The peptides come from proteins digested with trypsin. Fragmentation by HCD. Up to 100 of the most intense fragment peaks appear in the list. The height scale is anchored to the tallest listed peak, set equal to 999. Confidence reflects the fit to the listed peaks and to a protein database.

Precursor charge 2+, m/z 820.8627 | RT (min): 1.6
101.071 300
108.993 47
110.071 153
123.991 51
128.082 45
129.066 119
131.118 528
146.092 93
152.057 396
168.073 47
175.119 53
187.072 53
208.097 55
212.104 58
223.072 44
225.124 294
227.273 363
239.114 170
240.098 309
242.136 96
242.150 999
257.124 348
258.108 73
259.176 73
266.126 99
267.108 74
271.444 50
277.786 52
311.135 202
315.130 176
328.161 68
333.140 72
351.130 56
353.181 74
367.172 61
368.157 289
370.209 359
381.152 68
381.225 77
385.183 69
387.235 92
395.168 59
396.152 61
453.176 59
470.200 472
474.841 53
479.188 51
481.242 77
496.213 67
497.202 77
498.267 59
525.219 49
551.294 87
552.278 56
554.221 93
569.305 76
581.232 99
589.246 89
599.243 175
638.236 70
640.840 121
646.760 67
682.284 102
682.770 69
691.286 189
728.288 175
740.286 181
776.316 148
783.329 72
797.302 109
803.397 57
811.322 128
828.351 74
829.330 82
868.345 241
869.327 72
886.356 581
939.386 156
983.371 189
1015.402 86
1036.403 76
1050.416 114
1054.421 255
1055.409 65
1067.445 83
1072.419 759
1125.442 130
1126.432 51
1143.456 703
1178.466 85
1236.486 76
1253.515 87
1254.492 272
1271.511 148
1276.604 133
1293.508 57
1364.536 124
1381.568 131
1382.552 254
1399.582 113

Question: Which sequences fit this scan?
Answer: LQQQAGEGTEEHQDA
Conf.: 0.99
Next best: -

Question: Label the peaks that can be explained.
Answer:
101.07: imm. Q
110.07: imm. H
129.07: AG internal
187.07: y2-H2O+
225.12: b2-NH3+
239.11: EH-CO internal
240.10: AGE-H2O internal
242.15: b2+
257.12: QQ internal
258.11: AGE internal
266.13: HQ internal
267.11: EH internal
315.13: y3-H2O+
328.16: QQA internal
333.14: y3+
353.18: b3-NH3+
370.21: b3+
381.15: HQD internal
385.18: QQQ internal
395.17: EHQ internal
396.15: EEH internal
453.18: y4-NH3+
470.20: y4+
481.24: b4-NH3+
497.20: TEEH internal
498.27: b4+
551.29: b5-H2O+
552.28: b5-NH3+
569.31: b5+
581.23: y5-H2O+
599.24: y5+
691.29: y13-H2O++
728.29: y6+
811.32: y7-H2O+
829.33: y7+
868.35: y8-H2O+
869.33: y8-NH3+
886.36: y8+
1015.40: y9+
1072.42: y10+
1125.44: y11-H2O+
1126.43: y11-NH3+
1143.46: y11+
1253.52: y12-H2O+
1254.49: y12-NH3+
1271.51: y12+
1381.57: y13-H2O+
1382.55: y13-NH3+
1399.58: y13+

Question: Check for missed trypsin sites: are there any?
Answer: No, none.

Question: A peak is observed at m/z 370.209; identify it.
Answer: mz=370.209; ion=b3+; description=the first 3 residues (LQQ), charge 1+